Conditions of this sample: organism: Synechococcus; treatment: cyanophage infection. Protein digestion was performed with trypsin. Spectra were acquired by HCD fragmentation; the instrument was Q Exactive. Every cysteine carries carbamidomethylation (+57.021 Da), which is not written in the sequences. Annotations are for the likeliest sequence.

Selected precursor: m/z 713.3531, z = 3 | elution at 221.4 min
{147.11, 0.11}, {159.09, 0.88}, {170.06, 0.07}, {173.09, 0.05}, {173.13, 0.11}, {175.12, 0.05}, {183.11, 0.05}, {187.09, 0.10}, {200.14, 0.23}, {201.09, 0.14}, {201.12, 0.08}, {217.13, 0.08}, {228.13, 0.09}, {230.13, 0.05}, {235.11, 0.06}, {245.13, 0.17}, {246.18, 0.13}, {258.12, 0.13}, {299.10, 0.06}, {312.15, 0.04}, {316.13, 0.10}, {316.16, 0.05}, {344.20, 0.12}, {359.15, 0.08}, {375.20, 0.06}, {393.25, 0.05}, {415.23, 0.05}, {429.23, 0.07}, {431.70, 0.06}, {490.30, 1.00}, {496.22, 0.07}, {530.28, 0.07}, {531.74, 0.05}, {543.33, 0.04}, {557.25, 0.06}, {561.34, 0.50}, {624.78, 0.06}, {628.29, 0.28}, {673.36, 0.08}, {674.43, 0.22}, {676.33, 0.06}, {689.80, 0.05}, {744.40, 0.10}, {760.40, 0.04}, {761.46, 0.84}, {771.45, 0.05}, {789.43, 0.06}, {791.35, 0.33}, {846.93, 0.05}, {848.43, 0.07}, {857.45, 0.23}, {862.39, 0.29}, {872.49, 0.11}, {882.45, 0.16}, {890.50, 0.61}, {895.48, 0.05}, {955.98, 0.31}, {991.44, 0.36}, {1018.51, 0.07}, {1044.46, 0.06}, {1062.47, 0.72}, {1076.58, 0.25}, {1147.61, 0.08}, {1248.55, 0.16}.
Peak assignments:
y4	490.30
imm. W	159.09
y7	761.46
b10	1062.47
y8	890.50
y5	561.34
b9	991.44
b7	791.35
b8	862.39
b6	628.29
y9	1076.58
y6	674.43
int(PF)	245.13
b11	1248.55
int(AE)	201.09
y2	246.18
int(AW)	258.12
int(PFV)	344.20
y8-H2O	872.49
y1	147.11
int(SL-CO)	173.13
int(WE)	316.13
b3	359.15
int(SL)	201.12
int(PF-CO)	217.13
y10	1147.61
y9-NH3²⁺	530.28
b9²⁺	496.22
b8²⁺	431.70
b5	557.25
b10-H2O	1044.46
b11²⁺	624.78
int(AY)	235.11
b10²⁺	531.74
int(APFV)	415.23
int(APF)	316.16
int(SL-H2O)	183.11
y3	393.25
int(AW-CO)	230.13
int(TA)	173.09
Ranked matches:
- KDDPTAYAEAWESLAPFVK 0.99
Formula: C99H144N22O31; Calculated monoisotopic mass: 2137.0368 Da; Share of listed intensity explained: 80%; Cleavages seen: 15 of 18